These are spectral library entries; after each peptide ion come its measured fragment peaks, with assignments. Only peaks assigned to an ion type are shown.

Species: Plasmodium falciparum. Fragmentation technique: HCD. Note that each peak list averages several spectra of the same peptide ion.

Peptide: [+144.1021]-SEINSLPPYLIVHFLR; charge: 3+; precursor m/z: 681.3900
102.0553 19 immonium E
110.0715 32 immonium H
136.0760 89 immonium Y
145.1085 21 whole tag
175.1191 30 y1
183.1494 11 int. LP-CO
199.1808 10 int. LI-CO
201.1239 10 int. SL
211.1444 9 int. LP
227.1764 9 int. LI
228.1346 14 int. IN
232.1415 10 b1
233.1290 29 int. PY-CO
237.1347 9 int. VH
261.1239 28 int. PY
285.1349 12 int. HF
286.6694 9 y4²⁺
333.1897 9 a2
358.1778 20 int. PPY
361.1848 52 b2
374.2084 20 int. PYL
435.2724 19 y3
446.2742 12 a3
471.2616 20 int. LPPY
474.2691 52 b3
487.2955 10 int. PYLI
555.3052 9 y4-NH3
572.3318 39 y4
579.3464 21 y9²⁺
584.3458 11 int. PPYLI
588.3128 74 b4
627.8733 70 y10²⁺
647.3492 15 a5
657.3337 100 b5-H2O
671.4003 50 y5
675.3448 95 b5
760.4349 10 a6
770.4183 43 b6-H2O
784.4849 43 y6
788.4291 33 b6
897.5690 35 y7
1060.6335 23 y8
1157.6853 58 y9
1254.7362 29 y10
How sure: almost certain, 99%

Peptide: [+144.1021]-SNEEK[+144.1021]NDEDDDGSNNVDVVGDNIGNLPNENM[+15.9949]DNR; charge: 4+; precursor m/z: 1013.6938
145.1083 22 whole tag
172.0712 11 int. GN
175.1185 17 y1
184.0715 13 int. SN-H2O
200.1396 19 int. NI-CO
202.0820 14 int. SN
212.1027 19 int. PN
226.0820 14 int. NE-H2O
228.1338 23 int. NI
229.0936 36 int. NN
230.0773 24 int. ND
244.0922 18 int. NE
272.1225 13 int. VGD
287.0987 15 int. GDN
289.1625 40 y2
341.1458 12 int. PNE
386.1668 12 int. VGDN
475.2260 16 b3
503.2076 45 y8²⁺
553.2740 24 b7²⁺
601.2675 12 y5-CH4SO
617.7925 11 b8²⁺
665.2663 14 y5
675.3072 20 b9²⁺
732.8202 22 b10²⁺
790.3364 40 b11²⁺
818.8419 16 b12²⁺
853.3527 15 b13-H2O²⁺
862.3617 16 b13²⁺
908.3520 12 y7
919.3870 26 b14²⁺
941.4087 68 y8-CH4SO
967.3958 11 b15-H2O²⁺
967.8901 16 b15-NH3²⁺
976.4043 46 b15²⁺
1005.4067 100 y8
1025.9390 20 b16²⁺
1074.4435 18 b17-H2O²⁺
1074.9395 30 b17-NH3²⁺
1083.4520 77 b17²⁺
1124.4749 11 b18-NH3²⁺
1132.9872 25 b18²⁺
1182.5151 13 b19²⁺
1225.5577 20 y11-CH4SO
1289.5463 15 y11
How sure: almost certain, 99%

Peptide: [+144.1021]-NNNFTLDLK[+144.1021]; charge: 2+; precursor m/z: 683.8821
145.1074 23 whole tag
229.0912 7 int. NN
231.1557 5 a1
259.1510 17 b1
291.2135 60 y1
330.1632 3 int. TLD
345.1988 3 a2
373.1933 9 b2
376.1597 2 int. NNF
404.2971 100 y2
459.2409 6 a3
470.2092 3 b3-NH3
487.2364 21 b3
501.3154 1 y3-H2O
502.3008 1 y3-NH3
519.3250 16 y3
606.3096 10 a4
617.2779 2 b4-NH3
632.4088 10 y4
634.3046 13 b4
674.8764 3 precursor-H2O²⁺
675.3683 11 precursor-NH3²⁺
717.3404 6 b5-H2O
733.4556 13 y5
735.3525 4 b5
830.4267 2 b6-H2O
848.4360 2 b6
880.5238 6 y6
946.4355 5 b7-NH3
963.4621 13 b7
994.5627 3 y7
1108.6084 3 y8
How sure: almost certain, 99%